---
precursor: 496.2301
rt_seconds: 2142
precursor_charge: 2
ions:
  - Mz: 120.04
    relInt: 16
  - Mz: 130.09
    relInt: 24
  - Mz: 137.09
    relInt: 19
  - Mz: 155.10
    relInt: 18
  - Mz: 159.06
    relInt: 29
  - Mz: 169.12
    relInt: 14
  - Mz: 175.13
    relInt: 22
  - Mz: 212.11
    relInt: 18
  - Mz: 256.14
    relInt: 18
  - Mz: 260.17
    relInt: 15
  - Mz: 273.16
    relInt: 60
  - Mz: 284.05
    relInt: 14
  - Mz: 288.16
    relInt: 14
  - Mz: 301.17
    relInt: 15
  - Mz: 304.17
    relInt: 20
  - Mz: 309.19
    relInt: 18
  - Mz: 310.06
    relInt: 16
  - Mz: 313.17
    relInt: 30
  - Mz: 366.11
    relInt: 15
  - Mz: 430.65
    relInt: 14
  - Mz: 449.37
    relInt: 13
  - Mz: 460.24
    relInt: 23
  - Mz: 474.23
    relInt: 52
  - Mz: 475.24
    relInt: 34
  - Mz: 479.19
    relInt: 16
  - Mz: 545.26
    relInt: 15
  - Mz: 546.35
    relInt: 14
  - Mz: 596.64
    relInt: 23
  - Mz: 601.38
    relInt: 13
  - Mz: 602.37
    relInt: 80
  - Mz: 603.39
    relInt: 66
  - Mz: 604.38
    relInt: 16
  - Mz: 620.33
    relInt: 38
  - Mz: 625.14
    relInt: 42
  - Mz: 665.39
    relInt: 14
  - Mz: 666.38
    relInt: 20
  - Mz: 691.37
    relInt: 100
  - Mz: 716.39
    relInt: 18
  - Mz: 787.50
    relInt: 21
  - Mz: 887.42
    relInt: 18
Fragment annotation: {"y1 +K[+8.0142]": 155.10, "y2 +G": 212.11, "y3 +T": 313.17, "y4 +F": 460.24, "y5 +C[+57.0215]": 620.33, "y6 +A": 691.37, "b2 +NW": 301.17, "y1-18": 137.09, "b2-17": 284.05, "a2": 273.16, "imm(F)": 120.04, "imm(W)": 159.06}
Candidates:
- NWAC[+57.0215]FTGK[+8.0142] (very high)
Modifications: carbamidomethylation on C4 and a heavy SILAC label on K8
Error: -1.7 ppm
Explained intensity: 36%
Bonds covered: 6 of 7
Protein match: Dipeptidyl peptidase 1 (CTSC, P53634)
Residues: 133-140
Taxon: Homo sapiens
Stretches of unproven order: N1-W2

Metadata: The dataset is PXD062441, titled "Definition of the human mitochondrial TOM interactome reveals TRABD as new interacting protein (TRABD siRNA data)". Sample source (organism): Homo sapiens. The sample: strain: HEK293 Flp-In T-REx; material: whole cell lysate; medium: SILAC DMEM high glucose with 10% dialyzed FBS; time: 72 h after siRNA transfection; silac mix: TRABD siRNA versus non-targeting siRNA. The digesting enzyme was trypsin. How were the spectra acquired? On Orbitrap Ascend, using HCD. Fragment tolerance: 0.5 m/z.